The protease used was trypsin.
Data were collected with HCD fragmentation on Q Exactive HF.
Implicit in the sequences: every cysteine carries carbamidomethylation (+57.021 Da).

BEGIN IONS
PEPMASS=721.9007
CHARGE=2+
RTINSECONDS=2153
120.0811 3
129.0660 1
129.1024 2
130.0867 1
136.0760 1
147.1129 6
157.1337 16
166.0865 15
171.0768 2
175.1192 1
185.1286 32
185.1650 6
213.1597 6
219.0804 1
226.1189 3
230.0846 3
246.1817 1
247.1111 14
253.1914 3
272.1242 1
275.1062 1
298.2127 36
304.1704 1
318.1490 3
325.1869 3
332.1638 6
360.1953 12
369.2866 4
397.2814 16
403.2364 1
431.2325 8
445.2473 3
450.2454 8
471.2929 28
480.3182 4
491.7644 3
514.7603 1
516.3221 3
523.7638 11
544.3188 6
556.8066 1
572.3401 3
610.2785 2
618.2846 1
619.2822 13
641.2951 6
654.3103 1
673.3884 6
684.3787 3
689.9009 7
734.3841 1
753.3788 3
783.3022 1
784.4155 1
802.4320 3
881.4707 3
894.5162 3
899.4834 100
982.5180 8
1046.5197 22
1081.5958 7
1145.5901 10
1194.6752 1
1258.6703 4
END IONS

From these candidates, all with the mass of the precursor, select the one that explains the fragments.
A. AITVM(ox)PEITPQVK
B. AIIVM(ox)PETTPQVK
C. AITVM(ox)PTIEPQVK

Answer B: AIIVM(ox)PETTPQVK. Matched fragment ions of the b and y series: 6 for A, 16 for B and 5 for C.

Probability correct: 99%
Annotated peaks: [(147.1129, "y1 +K"), (246.1817, "y2 +V"), (471.2929, "y4 +PQ"), (572.3401, "y5 +T"), (673.3884, "y6 +T"), (802.4320, "y7 +E"), (899.4834, "y8 +P"), (450.2454, "y8++"), (1046.5197, "y9 +M(ox)"), (523.7638, "y9++"), (1145.5901, "y10 +V"), (1258.6703, "y11 +I"), (185.1286, "b2 +AI"), (298.2127, "b3 +I"), (397.2814, "b4 +V"), (544.3188, "b5 +M(ox)"), (129.1024, "y1-H2O"), (130.0867, "y1-NH3"), (784.4155, "y7-H2O"), (881.4707, "y8-H2O"), (982.5180, "y9-CH4SO"), (491.7644, "y9-CH4SO++"), (514.7603, "y9-H2O++"), (1081.5958, "y10-CH4SO"), (1194.6752, "y11-CH4SO"), (480.3182, "b5-CH4SO"), (157.1337, "a2"), (369.2866, "a4"), (516.3221, "a5"), (689.9009, "p-CH4SO++"), (185.1650, "internal-IV-CO"), (213.1597, "internal-IV"), (226.1189, "internal-PQ"), (247.1111, "internal-VM(ox)"), (325.1869, "internal-PQV"), (360.1953, "internal-IVM(ox)"), (654.3103, "internal-PETTPQ")]